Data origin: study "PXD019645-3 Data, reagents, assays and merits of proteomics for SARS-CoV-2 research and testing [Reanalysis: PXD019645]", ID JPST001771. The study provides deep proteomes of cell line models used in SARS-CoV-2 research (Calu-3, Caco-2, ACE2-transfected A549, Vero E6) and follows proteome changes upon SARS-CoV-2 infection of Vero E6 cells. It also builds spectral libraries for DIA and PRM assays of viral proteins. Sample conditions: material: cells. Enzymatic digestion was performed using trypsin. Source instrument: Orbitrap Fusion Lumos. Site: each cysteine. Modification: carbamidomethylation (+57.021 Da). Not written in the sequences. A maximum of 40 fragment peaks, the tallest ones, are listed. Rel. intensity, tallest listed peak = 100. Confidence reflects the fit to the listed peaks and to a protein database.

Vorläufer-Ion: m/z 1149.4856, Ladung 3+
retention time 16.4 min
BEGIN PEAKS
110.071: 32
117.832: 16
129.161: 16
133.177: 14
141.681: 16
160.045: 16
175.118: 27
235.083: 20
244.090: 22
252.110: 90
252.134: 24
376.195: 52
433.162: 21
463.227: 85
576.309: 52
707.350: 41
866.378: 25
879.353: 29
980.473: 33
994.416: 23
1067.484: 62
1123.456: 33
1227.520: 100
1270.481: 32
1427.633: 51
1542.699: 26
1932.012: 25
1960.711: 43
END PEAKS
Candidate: HNPSTAEEQEM[+15.9949]MENLFDSLCSCLMLSSNR
Chance of being right: 80%
Close rivals: HNPSTAEEQEMM[+15.9949]ENLFDSLCSCLMLSSNR [20%]
Labelled peaks, assuming the first: 175.118 is y1, 376.195 is y3, 463.227 is y4, 576.309 is y5, 707.350 is y6, 980.473 is y8, 1067.484 is y9, 1227.520 is y10, 1427.633 is y12, 1542.699 is y13, 252.110 is b2, 866.378 is b8, 994.416 is b9, 1123.456 is b10, 1270.481 is b11, 879.353 is b15++, 235.083 is b2-NH3, 244.090 is internal-EN, 110.071 is imm H